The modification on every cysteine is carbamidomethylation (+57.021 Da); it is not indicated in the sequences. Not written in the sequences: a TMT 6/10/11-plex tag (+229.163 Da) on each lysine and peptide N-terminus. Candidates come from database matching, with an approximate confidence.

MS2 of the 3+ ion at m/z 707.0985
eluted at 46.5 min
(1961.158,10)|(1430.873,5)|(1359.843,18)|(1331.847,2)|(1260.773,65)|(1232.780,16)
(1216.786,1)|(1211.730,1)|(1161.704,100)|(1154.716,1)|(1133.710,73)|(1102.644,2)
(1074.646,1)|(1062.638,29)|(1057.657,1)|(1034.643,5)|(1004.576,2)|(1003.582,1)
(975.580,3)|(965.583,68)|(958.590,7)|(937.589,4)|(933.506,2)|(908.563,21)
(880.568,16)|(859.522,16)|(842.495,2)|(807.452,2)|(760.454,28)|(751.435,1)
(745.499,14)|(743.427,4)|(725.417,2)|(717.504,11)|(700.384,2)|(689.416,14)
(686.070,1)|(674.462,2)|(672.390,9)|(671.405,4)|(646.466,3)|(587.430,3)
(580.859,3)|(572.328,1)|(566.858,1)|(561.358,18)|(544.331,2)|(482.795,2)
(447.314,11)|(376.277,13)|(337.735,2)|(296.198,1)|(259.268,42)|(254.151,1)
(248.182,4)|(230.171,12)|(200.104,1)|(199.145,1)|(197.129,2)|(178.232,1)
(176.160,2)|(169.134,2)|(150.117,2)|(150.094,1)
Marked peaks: 169.134 -> int PV-CO, 197.129 -> int PV, 199.145 -> int VV, 200.104 -> int AQ, 230.171 -> cleaved tag, 254.151 -> int GPV, 296.198 -> int PVV, 337.735 -> b2++, 376.277 -> y1, 447.314 -> y2, 544.331 -> y3-NH3, 561.358 -> y3, 587.430 -> b1, 646.466 -> a2, 671.405 -> y4-H2O, 672.390 -> y4-NH3, 674.462 -> b2, 689.416 -> y4, 717.504 -> a3, 743.427 -> y5-NH3, 745.499 -> b3, 760.454 -> y5, 842.495 -> y6-NH3, 859.522 -> y6, 880.568 -> a4, 908.563 -> b4, 937.589 -> a5, 958.590 -> y7, 965.583 -> b5, 1034.643 -> a6, 1057.657 -> y8, 1062.638 -> b6, 1133.710 -> a7, 1154.716 -> y9, 1161.704 -> b7, 1211.730 -> y10, 1232.780 -> a8, 1260.773 -> b8, 1331.847 -> a9, 1359.843 -> b9, 1430.873 -> b10
Peptide: KSAYGPVVVAQNAK (confidence 99%)
Modifications: only the fixed ones
Molecular formula: C88[13C]12H166N21[15N]3O25
Monoisotopic mass: 2118.2770 Da
Mass error: -1.6 ppm
Bonds covered: 13 of 13
From protein: Pyruvate kinase (pyk, P80885)
Position in protein: 485-498
Neutral mass: 2118.274 Da
Residues the ladder does not order: none

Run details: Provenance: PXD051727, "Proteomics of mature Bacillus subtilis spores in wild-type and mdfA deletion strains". Derived from Bacillus subtilis PY79. The sample: strain: PY79; material: mature spores; extract: high pH reversed-phase peptide fraction; fraction: 7. Proteins were cut into peptides with trypsin. The instrument used was Orbitrap Fusion.